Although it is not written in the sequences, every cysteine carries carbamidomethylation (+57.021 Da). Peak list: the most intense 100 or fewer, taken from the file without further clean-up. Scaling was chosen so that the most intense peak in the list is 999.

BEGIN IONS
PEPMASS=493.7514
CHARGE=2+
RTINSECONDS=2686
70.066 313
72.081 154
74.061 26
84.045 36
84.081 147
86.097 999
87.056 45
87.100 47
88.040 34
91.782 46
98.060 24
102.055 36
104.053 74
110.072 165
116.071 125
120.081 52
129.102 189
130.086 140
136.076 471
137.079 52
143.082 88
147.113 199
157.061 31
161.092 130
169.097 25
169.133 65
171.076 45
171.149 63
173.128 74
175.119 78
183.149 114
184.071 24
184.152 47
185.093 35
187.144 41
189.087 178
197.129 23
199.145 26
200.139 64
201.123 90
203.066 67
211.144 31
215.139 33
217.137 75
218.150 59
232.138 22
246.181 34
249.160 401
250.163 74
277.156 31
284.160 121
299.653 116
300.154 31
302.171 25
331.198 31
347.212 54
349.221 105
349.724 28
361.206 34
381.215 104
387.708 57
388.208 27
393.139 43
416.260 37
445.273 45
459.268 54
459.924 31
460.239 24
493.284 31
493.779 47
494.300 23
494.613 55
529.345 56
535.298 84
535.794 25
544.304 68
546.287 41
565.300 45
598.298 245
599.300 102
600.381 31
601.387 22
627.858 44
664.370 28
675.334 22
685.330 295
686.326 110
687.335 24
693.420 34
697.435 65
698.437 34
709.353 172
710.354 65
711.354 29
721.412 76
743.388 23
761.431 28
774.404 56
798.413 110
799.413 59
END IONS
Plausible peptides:
  STISPYYR - 99%
Mods: none; Elemental formula: C45H67N11O14; Theoretical neutral mass: 985.4869 Da; Precursor mass error: +1.4 ppm; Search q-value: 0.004; Observed mass: 985.488 Da; Cleavage: one end was not made by the enzyme; Order not shown by the fragments: S1-T2, P5-Y7
Peaks accounted for:
imm P	70.066
imm T	74.061
imm L/I	86.097
imm L/I 13C	87.100
imm Y	136.076
imm Y 13C	137.079
a2	161.092
b2-18	171.076
y1	175.119
b2	189.087
b3-18	284.160
y4(2+)	299.653
y4(2+) 13C	300.154
b3	302.171
y4	598.298
y4 13C	599.300
y5	685.330
y6	798.413
y6 13C	799.413

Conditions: Sample: Mus musculus. Recorded for this sample: material: retina; genotype: wild type; health: healthy; time: postnatal day 38; setting: dark rearing to postnatal day 28, then cyclic light rearing for 9 days; sex: male. Digestion protease: trypsin. Recorded with HCD fragmentation (instrument: Q Exactive).